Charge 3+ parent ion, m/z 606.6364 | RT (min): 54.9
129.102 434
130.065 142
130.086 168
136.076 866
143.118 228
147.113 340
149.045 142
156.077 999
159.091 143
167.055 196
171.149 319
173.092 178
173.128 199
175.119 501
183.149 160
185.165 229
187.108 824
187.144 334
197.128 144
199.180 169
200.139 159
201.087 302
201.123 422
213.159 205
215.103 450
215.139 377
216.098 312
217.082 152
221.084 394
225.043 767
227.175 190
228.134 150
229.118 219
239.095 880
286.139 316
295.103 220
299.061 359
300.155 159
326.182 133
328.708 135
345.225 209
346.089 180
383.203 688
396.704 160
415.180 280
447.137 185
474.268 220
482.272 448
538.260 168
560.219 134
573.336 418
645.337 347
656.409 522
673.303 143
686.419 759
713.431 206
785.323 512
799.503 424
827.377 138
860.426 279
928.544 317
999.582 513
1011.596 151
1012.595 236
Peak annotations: 136.08 Imm-Y; 156.08 y(1); 187.14 a(2); 197.13 b(2)-H2O; 215.14 b(2); 228.13 int GGL; 300.16 int DIA; 326.18 y(3); 346.09 int DDD; 383.20 y(4); 415.18 int DDIA; 447.14 int TDDD; 482.27 y(5); 560.22 b(5); 645.34 y(6); 673.30 b(6); 827.38 b(8)-H2O; 860.43 y(8)
Match: LTDDDIATLSQYVGGLH
Chance of being right: 99%
Modifications: none
Chemical formula: C79H124N20O29
Calculated mass: 1816.8843 Da
Precursor error: +1.7 ppm
Bond coverage: 9 of 16
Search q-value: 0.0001
From protein: Cytochrome c (VSAL_I0229, B6EPL0)
Residues: 189-205
Taxon: Aliivibrio salmonicida
Residues the ladder does not order: L1-T2, A7-L9, S10-Q11, G15-L16

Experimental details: Taxonomy: Aliivibrio salmonicida LFI1238. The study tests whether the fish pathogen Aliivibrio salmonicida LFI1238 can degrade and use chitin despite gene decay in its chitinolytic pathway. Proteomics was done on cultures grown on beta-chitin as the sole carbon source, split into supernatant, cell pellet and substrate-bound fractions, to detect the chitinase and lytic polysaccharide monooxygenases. Protease used: trypsin. Mass spectrometer: Q Exactive. Fragmentation method: HCD.